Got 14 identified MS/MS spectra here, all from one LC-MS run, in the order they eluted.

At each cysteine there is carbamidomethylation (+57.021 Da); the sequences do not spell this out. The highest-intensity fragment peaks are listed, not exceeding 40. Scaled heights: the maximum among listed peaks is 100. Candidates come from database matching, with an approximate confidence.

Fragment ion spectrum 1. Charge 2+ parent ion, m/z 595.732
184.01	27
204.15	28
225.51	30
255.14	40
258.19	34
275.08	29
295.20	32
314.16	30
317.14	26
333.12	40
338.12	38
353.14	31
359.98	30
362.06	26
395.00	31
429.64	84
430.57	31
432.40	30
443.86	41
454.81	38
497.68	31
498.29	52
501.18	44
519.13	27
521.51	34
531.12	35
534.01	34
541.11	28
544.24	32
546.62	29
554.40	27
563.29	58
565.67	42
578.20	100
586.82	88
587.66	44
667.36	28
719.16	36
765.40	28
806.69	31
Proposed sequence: CNSM(+15.99)QSEYR (fairly confident, 90%)
Explained intensity: 14% | Backbone bonds with an ion: 4 of 8 | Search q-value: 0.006
Fragment ions: 275.08 = b2, 338.12 = y2, 362.06 = b3, 554.40 = y4, 586.82 = p-H2O^2

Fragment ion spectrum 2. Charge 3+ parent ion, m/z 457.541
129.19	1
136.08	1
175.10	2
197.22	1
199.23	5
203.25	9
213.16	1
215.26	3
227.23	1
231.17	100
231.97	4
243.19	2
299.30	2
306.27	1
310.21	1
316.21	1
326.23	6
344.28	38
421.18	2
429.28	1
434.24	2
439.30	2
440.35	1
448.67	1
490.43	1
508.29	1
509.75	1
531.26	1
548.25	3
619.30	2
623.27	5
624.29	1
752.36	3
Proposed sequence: RTYSDEANQMR (fairly confident, 90%)
Explained intensity: 7% | Backbone bonds with an ion: 3 of 10 | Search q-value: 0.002
Fragment ions: 548.25 = y4, 619.30 = y5, 623.27 = b5, 624.29 = b5+i, 752.36 = b6

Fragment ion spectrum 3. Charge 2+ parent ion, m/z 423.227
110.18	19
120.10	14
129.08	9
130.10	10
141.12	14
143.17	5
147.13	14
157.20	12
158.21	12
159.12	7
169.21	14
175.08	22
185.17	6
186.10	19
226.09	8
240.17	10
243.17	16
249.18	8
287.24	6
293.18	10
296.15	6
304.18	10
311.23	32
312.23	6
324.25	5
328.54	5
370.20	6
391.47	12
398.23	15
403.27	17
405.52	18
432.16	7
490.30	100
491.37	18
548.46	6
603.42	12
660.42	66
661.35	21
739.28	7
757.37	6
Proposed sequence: ANGLSVER (confident, 99%)
Explained intensity: 57% | Backbone bonds with an ion: 6 of 7 | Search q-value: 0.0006
Fragment ions: 157.20 = y1-H2O, 169.21 = b2-NH3, 175.08 = y1, 186.10 = b2, 226.09 = b3-NH3, 243.17 = b3, 287.24 = y2-NH3, 304.18 = y2, 403.27 = y3, 490.30 = y4, 491.37 = y4+i, 603.42 = y5, 660.42 = y6, 661.35 = y6+i, 757.37 = y7-NH3

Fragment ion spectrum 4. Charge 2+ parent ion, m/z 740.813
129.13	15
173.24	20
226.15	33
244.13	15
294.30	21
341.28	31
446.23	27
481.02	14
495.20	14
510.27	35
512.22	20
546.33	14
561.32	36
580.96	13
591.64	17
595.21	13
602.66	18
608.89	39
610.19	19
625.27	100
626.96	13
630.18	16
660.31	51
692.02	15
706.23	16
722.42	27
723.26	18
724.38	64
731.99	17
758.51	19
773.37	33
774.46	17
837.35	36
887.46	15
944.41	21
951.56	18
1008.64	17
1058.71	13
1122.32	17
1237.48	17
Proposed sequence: ENDNGNLVDSEM(+15.99)K (confident, 99%)
Explained intensity: 48% | Backbone bonds with an ion: 10 of 12 | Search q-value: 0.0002
Fragment ions: 129.13 = y1-H2O, 226.15 = b2-H2O, 244.13 = b2, 294.30 = y2, 341.28 = b3-H2O, 510.27 = y4, 512.22 = b5-H2O, 625.27 = y5, 724.38 = y6, 731.99 = p-H2O^2, 837.35 = y7, 951.56 = y8, 1008.64 = y9, 1058.71 = b10, 1122.32 = y10, 1237.48 = y11

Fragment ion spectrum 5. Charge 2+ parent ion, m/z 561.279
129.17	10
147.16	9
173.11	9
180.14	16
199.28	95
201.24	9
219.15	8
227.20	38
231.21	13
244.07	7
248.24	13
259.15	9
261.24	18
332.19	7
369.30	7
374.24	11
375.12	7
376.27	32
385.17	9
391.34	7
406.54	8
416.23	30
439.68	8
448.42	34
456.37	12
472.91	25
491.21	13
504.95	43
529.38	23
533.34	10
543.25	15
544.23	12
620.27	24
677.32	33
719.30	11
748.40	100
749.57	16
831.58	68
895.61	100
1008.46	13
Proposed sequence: ILM(+15.99)ADADGATK (confident, 99%)
Explained intensity: 62% | Backbone bonds with an ion: 8 of 10 | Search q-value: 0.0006
Fragment ions: 129.17 = y1-H2O, 147.16 = y1, 199.28 = a2, 227.20 = b2, 231.21 = y2-NH3, 248.24 = y2, 374.24 = b3, 376.27 = y4, 448.42 = y9^2, 491.21 = y5, 504.95 = y10^2, 677.32 = y7, 748.40 = y8, 749.57 = y8+i, 895.61 = y9, 1008.46 = y10

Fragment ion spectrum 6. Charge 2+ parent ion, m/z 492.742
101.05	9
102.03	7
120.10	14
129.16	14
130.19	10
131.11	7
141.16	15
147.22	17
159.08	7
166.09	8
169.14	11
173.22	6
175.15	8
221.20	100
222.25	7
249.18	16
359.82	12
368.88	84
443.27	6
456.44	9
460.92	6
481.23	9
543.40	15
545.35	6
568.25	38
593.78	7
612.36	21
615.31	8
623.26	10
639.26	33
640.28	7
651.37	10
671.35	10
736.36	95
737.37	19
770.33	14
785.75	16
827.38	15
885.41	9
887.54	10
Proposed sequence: TFPASGGGYK (confident, 99%)
Explained intensity: 63% | Backbone bonds with an ion: 5 of 9 | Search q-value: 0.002
Fragment ions: 120.10 = imm F, 129.16 = y1-H2O, 147.22 = y1, 221.20 = a2, 249.18 = b2, 359.82 = y8-H2O^2, 368.88 = y8^2, 481.23 = y5, 568.25 = y6, 639.26 = y7, 640.28 = y7+i, 736.36 = y8, 737.37 = y8+i

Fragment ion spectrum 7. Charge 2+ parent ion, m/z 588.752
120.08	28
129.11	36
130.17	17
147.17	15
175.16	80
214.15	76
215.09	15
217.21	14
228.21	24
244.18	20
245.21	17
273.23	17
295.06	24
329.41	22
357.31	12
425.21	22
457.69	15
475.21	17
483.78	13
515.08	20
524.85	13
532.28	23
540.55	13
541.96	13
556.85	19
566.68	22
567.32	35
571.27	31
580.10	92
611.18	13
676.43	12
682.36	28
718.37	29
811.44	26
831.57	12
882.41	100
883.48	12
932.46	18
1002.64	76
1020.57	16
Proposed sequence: FM(+15.99)AEAADSYR (confident, 99%)
Explained intensity: 36% | Backbone bonds with an ion: 6 of 9 | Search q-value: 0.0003
Fragment ions: 175.16 = y1, 295.06 = b2, 425.21 = y3, 580.10 = p-H2O^2, 611.18 = y5, 682.36 = y6, 811.44 = y7, 882.41 = y8, 883.48 = y8+i

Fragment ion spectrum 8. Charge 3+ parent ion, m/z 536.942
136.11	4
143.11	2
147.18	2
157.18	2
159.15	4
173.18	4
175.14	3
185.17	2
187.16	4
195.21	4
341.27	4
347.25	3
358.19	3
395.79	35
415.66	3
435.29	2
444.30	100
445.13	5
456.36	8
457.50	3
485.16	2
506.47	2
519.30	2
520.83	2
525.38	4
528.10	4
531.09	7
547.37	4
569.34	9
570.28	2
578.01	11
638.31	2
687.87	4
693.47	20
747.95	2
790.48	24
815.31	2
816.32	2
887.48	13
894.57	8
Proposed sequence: RIADIPIDHPSCSK (fairly confident, 90%)
Explained intensity: 14% | Backbone bonds with an ion: 6 of 13 | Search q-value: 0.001
Fragment ions: 147.18 = y1, 341.27 = b3, 358.19 = y6^2, 415.66 = y7^2, 456.36 = b4, 457.50 = b4+i, 520.83 = y9^2, 569.34 = b5, 570.28 = b5+i, 894.57 = b8

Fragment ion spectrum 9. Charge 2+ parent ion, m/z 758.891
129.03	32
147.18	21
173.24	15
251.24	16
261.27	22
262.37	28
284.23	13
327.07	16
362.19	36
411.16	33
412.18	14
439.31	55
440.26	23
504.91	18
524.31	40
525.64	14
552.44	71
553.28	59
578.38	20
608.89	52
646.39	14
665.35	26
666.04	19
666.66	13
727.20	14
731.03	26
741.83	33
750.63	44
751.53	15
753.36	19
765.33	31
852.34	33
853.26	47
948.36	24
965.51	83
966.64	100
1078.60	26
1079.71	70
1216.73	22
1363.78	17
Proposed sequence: GPFHILSSTSQTNK (confident, 99%)
Explained intensity: 46% | Backbone bonds with an ion: 7 of 13 | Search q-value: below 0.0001
Fragment ions: 129.03 = y1-H2O, 147.18 = y1, 261.27 = y2, 284.23 = b3-H2O, 362.19 = y3, 411.16 = a4 or b8-H2O^2, 439.31 = b4, 440.26 = b4+i, 524.31 = a5, 552.44 = b5, 578.38 = b11^2, 665.35 = b6, 765.33 = y7, 852.34 = y8, 948.36 = y9-NH3, 965.51 = y9, 1078.60 = y10

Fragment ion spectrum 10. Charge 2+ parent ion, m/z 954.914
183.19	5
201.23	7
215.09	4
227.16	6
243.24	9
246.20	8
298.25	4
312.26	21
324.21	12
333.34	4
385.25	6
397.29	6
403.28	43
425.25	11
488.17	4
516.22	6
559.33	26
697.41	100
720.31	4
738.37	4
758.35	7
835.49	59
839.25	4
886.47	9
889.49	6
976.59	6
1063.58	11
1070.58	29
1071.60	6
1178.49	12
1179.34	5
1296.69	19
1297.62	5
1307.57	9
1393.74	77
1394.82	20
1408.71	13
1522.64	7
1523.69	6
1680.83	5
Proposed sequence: EVSANTEDSSMSGYLYR (fairly confident, 90%)
Explained intensity: 16% | Backbone bonds with an ion: 9 of 16 | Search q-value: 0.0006
Fragment ions: 201.23 = a2, 298.25 = b3-H2O, 758.35 = y6, 889.49 = y7, 976.59 = y8, 1063.58 = y9, 1178.49 = y10, 1179.34 = y10+i, 1307.57 = y11, 1408.71 = y12, 1522.64 = y13, 1523.69 = y13+i, 1680.83 = y15

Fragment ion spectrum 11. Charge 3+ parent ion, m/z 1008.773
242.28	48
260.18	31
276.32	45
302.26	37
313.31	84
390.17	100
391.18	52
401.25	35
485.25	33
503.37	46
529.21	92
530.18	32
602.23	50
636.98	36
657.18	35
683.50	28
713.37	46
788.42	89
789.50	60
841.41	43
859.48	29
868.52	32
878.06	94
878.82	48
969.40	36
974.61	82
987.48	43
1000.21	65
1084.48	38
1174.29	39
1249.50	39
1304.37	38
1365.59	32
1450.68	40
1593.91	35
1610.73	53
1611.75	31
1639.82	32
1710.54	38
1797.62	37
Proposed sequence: QLAPGM(+15.99)VQQMQSVCSDCNGEGEVINEK (fairly confident, 95%)
Explained intensity: 42% | Backbone bonds with an ion: 12 of 26 | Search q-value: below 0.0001
Fragment ions: 242.28 = b2, 276.32 = y2, 313.31 = b3, 390.17 = y3, 503.37 = y4, 602.23 = y5, 713.37 = b7, 788.42 = y7, 841.41 = b8, 969.40 = b9 or b17^2, 974.61 = y9, 1450.68 = y13, 1610.73 = y14, 1611.75 = y14+i

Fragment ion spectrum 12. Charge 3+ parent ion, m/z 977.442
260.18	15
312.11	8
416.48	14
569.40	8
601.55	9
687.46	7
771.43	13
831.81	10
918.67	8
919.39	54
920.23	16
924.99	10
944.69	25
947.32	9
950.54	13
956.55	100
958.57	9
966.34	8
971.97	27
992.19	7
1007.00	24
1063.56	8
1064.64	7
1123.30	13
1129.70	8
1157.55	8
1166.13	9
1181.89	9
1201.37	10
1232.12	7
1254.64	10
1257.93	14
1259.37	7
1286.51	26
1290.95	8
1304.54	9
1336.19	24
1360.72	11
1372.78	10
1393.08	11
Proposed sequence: NAFERGEDPLAGDQNDHDM(+15.99)DSIAGVLK (confident, 99%)
Explained intensity: 36% | Backbone bonds with an ion: 9 of 26 | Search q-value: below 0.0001
Fragment ions: 260.18 = y2, 416.48 = y4, 687.46 = y7, 919.39 = b8, 920.23 = b8+i, 924.99 = b17-H2O^2, 1129.70 = b10, 1166.13 = b21^2, 1257.93 = b23^2 or b12, 1286.51 = b24^2, 1336.19 = b25^2, 1372.78 = b13, 1393.08 = b26^2

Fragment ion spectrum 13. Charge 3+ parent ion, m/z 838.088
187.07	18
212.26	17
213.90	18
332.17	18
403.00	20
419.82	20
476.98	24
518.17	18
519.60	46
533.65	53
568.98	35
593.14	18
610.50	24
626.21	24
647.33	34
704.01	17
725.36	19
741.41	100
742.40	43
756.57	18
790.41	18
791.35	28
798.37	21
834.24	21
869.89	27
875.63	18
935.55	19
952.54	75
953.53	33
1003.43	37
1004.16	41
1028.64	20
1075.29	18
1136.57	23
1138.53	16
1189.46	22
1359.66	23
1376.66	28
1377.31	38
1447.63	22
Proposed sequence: RAVVSLDPNLATSNAENLEDAANK (confident, 99%)
Explained intensity: 53% | Backbone bonds with an ion: 10 of 23 | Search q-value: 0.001
Fragment ions: 213.90 = b4^2, 332.17 = y3, 419.82 = b8^2, 476.98 = b9^2, 518.17 = y5, 533.65 = b10^2, 568.98 = b11^2, 610.50 = b12-H2O^2, 647.33 = y6, 741.41 = b7, 742.40 = b7+i, 952.54 = b9, 953.53 = b9+i, 1003.43 = y9, 1136.57 = b11, 1376.66 = y13, 1447.63 = y14

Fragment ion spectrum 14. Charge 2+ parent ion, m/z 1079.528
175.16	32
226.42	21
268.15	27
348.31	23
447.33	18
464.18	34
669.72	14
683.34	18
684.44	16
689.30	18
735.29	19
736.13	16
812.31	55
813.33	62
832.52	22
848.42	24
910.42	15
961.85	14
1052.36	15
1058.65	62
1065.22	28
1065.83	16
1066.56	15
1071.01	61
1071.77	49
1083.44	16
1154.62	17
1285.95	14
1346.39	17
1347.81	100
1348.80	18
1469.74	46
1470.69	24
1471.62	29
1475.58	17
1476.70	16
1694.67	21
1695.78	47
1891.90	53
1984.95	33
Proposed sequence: (-17.03)-QRPVPQPSSASLDEYTLMR (fairly confident, 90%)
Explained intensity: 31% | Backbone bonds with an ion: 6 of 18 | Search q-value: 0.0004
Fragment ions: 175.16 = y1, 268.15 = b2, 447.33 = b4-NH3, 464.18 = b4, 683.34 = y5, 689.30 = b6, 735.29 = y13^2, 812.31 = y6, 910.42 = y7-NH3, 1469.74 = y13, 1470.69 = y13+i, 1475.58 = b14, 1476.70 = b14+i, 1694.67 = y15

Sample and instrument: The study covers Homo sapiens and Human coronavirus OC43. The study maps the subcellular location of human proteins by immuno-capture of organelles and subcellular structures from HEK293 cells carrying CRISPR-introduced endogenous tags, followed by mass spectrometry. It also profiles how protein localization changes after infection with coronavirus OC43. A centrifugation-based nuclear/organelle/cytosol fractionation complements the immunoprecipitations. Sample details: strain: HEK293; material: cells. The digesting enzyme was trypsin. Instrument: Orbitrap Fusion Lumos, HCD. Low-resolution MS/MS; allow 0.5 m/z on fragment masses.